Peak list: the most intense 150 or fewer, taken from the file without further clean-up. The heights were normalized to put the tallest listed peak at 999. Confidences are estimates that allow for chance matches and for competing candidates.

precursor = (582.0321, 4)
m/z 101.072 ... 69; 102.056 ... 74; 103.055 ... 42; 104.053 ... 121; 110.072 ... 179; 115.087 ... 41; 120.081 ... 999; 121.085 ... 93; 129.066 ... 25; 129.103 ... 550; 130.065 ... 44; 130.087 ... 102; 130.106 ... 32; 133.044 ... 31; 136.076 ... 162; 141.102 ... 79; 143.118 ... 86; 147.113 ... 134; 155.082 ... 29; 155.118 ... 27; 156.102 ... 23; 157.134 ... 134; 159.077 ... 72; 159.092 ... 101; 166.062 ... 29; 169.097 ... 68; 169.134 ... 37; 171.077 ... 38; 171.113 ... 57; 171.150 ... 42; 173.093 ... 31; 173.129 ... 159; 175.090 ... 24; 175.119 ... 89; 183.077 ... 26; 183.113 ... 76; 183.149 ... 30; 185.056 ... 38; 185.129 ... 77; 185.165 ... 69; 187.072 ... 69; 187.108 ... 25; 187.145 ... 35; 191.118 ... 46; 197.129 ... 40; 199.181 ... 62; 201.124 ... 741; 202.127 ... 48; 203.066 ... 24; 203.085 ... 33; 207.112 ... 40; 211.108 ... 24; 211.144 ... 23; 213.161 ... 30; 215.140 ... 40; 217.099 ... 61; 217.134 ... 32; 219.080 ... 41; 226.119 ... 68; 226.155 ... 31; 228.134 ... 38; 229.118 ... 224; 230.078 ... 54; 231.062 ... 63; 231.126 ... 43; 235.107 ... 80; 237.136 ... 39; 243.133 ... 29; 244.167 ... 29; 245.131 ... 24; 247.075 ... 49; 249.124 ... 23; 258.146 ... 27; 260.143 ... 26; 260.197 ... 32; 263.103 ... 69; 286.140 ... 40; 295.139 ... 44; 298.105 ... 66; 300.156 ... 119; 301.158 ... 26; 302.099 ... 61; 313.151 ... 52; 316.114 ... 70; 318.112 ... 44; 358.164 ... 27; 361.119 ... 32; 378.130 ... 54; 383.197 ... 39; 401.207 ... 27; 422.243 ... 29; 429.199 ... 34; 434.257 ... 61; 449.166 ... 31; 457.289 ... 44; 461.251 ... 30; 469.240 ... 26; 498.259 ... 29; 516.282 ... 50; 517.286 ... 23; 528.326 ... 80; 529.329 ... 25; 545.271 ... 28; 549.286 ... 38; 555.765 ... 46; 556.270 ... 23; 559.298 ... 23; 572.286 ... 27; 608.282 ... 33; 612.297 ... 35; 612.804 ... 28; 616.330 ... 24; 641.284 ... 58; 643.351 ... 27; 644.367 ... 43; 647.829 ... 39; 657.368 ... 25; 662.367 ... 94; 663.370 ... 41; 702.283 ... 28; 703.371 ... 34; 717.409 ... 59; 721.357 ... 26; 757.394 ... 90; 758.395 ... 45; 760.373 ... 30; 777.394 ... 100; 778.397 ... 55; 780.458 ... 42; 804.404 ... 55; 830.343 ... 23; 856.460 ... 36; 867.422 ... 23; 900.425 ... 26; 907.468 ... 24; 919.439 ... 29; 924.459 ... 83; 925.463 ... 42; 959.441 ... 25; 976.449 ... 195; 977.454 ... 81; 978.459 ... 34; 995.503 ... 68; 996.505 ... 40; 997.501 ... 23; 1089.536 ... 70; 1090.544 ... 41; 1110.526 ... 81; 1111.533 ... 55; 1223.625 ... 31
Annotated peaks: 147.113 = y1 +K; 434.257 = y3 +RM; 549.286 = y4 +D; 662.367 = y5 +L; 777.394 = y6 +D; 924.459 = y7 +F; 995.503 = y8 +A; 498.259 = y8²⁺; 1110.526 = y9 +D; 555.765 = y9²⁺; 1223.625 = y10 +L; 612.297 = y10²⁺; 647.829 = y11²⁺ +A; 260.143 = b2 +MK; 243.133 = b5²⁺ +PAG; 572.286 = b6 +S; 900.425 = b9 +VND; 129.103 = y1-H2O; 130.087 = y1-NH3; 644.367 = y5-H2O; 760.373 = y6-NH3; 976.449 = y18-NH3²⁺; 226.119 = internal-PAG; 300.156 = internal-ALD; 313.151 = internal-PAGS; 318.112 = internal-DMA; 361.119 = internal-NDM; 449.166 = internal-DAFD; 104.053 = immonium M; 120.081 = immonium F; 121.085 = immonium F iso1; 130.106 = y1-H2O iso1; 301.158 = internal-ALD iso1; 556.270 = y9²⁺ iso1; 612.804 = y10²⁺ iso1; 663.370 = y5 iso1; 778.397 = y6 iso1; 925.463 = y7 iso1; 996.505 = y8 iso1; 997.501 = y8 iso2; 1111.533 = y9 iso1
Possible sequences: {"MKPAGSVNDMALDAFDLDRMK": "secure, 99%"}
Theoretical neutral mass: 2324.0963 Da | Precursor mass error: +1.3 ppm | Share of listed intensity explained: 38% | Bonds covered: 14 of 20 | Protein: Ena/VASP-like protein (EVL, Q9UI08) | Protein positions: 364-384 | Neutral mass: 2324.099 Da

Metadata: Species: Homo sapiens. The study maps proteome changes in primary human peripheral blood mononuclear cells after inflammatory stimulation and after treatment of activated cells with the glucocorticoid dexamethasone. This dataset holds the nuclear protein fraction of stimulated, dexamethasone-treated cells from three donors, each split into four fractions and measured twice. The sample: material: peripheral blood mononuclear cells; treatment: inflammatory stimulation plus dexamethasone; extract: nuclear proteins; method: Q Exactive LC-MS/MS. The peptides come from proteins digested with trypsin. Fragmentation technique: HCD.